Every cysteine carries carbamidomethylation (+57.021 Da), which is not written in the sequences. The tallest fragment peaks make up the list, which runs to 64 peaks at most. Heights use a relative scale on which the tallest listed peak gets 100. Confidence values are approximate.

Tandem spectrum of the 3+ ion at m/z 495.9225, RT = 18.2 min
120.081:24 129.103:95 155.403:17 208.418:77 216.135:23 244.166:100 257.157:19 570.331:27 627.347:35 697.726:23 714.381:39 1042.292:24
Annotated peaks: y_1-H2O (129.103); internal SK (216.135); y_2 (244.166); y_5 2+ (257.157); y_6 (570.331); y_7 (627.347); y_8 (714.381)
Putative peptide: VSKQEEASGGPTAPK
Estimated confidence: strong, 90%
Formula: C62H104N18O24; Theoretical neutral mass: 1484.7471 Da; From protein: Vasodilator-stimulated phosphoprotein (VASP, P50552); Protein positions: 238-252

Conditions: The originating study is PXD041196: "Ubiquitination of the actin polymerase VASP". Material from Homo sapiens was analysed. Conditions of this sample: strain: HEK293; material: immunoprecipitated Myc-VASP gel band; genotype: overexpression of Myc-tagged human VASP; treatment: MG-132; dose: 10 µM; time: 1 h; extract: Myc immunoprecipitation. The peptides result from digestion with trypsin. Acquisition: HCD on Q Exactive HF.